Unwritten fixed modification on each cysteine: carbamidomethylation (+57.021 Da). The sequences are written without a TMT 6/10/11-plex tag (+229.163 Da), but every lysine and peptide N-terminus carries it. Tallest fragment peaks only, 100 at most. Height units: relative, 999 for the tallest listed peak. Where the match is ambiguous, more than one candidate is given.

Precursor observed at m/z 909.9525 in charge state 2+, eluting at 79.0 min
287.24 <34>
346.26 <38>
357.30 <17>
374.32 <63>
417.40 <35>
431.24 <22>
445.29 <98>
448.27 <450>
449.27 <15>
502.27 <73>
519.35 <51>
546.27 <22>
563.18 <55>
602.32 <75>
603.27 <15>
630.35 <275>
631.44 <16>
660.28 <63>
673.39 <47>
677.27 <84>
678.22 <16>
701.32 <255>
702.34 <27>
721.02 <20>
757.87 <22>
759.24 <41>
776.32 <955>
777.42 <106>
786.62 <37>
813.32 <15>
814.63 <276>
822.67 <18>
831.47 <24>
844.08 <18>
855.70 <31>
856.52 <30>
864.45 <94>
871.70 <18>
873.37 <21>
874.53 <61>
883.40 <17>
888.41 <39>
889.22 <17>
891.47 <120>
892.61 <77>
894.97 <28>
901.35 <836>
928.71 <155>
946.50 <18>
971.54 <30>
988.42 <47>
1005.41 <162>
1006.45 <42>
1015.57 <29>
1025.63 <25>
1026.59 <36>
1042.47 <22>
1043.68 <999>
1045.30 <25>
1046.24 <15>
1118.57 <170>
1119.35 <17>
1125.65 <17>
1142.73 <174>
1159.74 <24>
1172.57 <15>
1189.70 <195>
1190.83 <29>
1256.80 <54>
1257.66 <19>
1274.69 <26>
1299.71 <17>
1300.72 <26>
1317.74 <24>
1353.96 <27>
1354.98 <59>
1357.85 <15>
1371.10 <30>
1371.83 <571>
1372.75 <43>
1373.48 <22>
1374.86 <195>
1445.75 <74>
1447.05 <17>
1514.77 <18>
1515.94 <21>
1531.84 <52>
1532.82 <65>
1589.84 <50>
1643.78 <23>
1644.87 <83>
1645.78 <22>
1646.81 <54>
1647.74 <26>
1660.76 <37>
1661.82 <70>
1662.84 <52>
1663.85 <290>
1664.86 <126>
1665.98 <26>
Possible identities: {"GSAGQALNDVNDCIR": "99%"}
Matched intensity: 82%
Cleavages seen: 14 of 14
Organism: Paratrimastix pyriformis
Order not fixed by the main ion series: none
Marked peaks: y3 = 448.27 | y4 = 563.18 | y5 = 677.27 | y6 = 776.32 | y7 = 891.47 | y8 = 1005.41 | y9 = 1118.57 | y10 = 1189.70 | y11 = 1317.74 | y12 = 1374.86 | y13 = 1445.75 | y14 = 1532.82 | b1 = 287.24 | b2 = 374.32 | b3 = 445.29 | b4 = 502.27 | b5 = 630.35 | b6 = 701.32 | b7 = 814.63 | b8 = 928.71 | b9 = 1043.68 | b10 = 1142.73 | b11 = 1256.80 | b12 = 1371.83 | b13 = 1531.84 | b14 = 1644.87 | y3-NH3 = 431.24 | y4-NH3 = 546.27 | y5-NH3 = 660.28 | y7-H2O = 873.37 | y7-NH3 = 874.53 | y8-NH3 = 988.42 | y11-NH3 = 1300.72 | b9-H2O = 1025.63 | b9-NH3 = 1026.59 | a2 = 346.26 | a3 = 417.40 | a5 = 602.32 | a6 = 673.39 | a7 = 786.62 | a9 = 1015.57 | precursor-H2O^2+ = 901.35 | y3 isotope = 449.27 | b5 isotope = 631.44 | y5 isotope = 678.22 | b6 isotope = 702.34 | y6 isotope = 777.42 | y7 isotope = 892.61 | y8 isotope = 1006.45 | y10 isotope = 1190.83 | b11 isotope = 1257.66 | b12 isotope = 1372.75 | b14 isotope = 1645.78

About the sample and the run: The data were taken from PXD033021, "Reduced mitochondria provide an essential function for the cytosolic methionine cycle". The sample analysed here came from Paratrimastix pyriformis. Sample details: material: cells; tmt channels: differential centrifugation subcellular fractions (LOPIT). Digestion enzyme: trypsin. MS instrument: Orbitrap Fusion | fragmentation: CID. Fragment m/z values are accurate only to about 0.5.